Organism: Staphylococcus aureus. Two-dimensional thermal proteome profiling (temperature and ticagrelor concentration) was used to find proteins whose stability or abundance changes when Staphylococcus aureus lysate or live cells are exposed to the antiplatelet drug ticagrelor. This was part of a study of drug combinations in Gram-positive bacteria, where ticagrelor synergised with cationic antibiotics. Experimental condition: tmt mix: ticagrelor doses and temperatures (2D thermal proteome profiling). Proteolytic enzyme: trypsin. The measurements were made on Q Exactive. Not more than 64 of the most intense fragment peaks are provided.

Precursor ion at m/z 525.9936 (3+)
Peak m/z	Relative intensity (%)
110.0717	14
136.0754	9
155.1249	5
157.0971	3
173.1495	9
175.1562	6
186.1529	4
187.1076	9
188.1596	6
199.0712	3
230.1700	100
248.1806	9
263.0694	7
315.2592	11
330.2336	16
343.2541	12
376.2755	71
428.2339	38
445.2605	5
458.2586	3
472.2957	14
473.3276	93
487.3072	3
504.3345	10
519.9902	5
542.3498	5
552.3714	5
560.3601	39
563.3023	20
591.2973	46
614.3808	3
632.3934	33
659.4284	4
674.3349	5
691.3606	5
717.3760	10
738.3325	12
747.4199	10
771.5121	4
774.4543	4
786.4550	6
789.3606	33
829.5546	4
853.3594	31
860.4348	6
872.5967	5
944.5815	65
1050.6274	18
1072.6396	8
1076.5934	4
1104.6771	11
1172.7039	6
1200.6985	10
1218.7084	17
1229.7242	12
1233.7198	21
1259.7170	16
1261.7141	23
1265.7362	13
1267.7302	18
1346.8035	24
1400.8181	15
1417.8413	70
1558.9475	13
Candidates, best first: {"[TMT6plex]-IEK[TMT6plex]DQQK[TMT6plex]": 0.99}
Modifications: a TMT 6/10/11-plex tag on the N-terminus, a TMT 6/10/11-plex tag on K3 and a TMT 6/10/11-plex tag on K7
Monoisotopic mass: 1574.9600 Da
Matched intensity: 36%
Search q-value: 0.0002
From protein: Acetyl-coenzyme A carboxylase carboxyl transferase subunit beta (accD, Q99TG2)
Residues: 98-104
Protein's organism: Staphylococcus aureus
Observed mass: 1574.959 Da
Matched peaks:
230.1700 → whole tag
376.2755 → y1
944.5815 → b4
632.3934 → y3
1233.7198 → y6
472.2957 → b2
343.2541 → b1
315.2592 → a1
1104.6771 → y5
1200.6985 → b6
747.4199 → y4
504.3345 → y2
1072.6396 → b5
1172.7039 → a6
519.9902 → parent-H2O+++
829.5546 → b3
487.3072 → y2-NH3
614.3808 → y3-H2O